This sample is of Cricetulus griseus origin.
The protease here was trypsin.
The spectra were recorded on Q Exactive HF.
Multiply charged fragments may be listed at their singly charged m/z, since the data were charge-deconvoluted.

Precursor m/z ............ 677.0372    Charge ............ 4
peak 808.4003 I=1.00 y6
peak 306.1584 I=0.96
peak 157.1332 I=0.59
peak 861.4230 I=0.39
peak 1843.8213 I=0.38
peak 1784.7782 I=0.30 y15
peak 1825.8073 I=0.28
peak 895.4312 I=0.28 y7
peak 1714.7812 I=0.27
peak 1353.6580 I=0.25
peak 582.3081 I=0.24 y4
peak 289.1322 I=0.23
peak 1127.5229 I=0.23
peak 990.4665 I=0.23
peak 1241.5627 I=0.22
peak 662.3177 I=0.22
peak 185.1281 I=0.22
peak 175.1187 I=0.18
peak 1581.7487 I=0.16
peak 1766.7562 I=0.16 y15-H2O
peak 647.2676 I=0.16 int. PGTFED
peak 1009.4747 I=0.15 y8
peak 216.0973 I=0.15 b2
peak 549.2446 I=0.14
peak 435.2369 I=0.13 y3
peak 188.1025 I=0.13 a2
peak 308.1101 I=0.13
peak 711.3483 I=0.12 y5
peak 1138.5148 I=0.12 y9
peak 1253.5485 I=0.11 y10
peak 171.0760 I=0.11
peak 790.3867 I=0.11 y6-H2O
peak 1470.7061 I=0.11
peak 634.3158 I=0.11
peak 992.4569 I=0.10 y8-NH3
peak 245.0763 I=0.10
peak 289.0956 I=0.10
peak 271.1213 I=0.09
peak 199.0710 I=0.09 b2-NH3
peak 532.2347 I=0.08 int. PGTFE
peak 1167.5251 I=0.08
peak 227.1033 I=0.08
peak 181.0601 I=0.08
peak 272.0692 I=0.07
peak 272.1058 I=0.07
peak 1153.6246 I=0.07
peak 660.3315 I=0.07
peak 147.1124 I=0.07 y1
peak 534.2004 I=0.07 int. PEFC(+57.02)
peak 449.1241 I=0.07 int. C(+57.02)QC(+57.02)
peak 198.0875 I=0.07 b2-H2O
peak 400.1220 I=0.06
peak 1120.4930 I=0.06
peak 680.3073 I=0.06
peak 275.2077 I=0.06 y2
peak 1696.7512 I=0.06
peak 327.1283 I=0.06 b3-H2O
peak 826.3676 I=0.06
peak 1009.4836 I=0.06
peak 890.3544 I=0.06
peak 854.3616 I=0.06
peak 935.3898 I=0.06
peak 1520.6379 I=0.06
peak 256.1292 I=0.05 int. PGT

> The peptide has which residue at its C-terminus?
Lysine [K].

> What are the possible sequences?
NTEC(+57.02)QC(+57.02)KPGTFEDENSPEFC(+57.02)KK - 0.99

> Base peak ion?
Assignment for m/z 808.4003: y6, i.e. the last 6 residues (PEFCKK), charge 1+.

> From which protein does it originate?
Tumor necrosis factor receptor superfamily member 10B (I79_001515, G3GUY9), residues 131 to 152 (shared; other genes: 1).

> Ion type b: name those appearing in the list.
b2.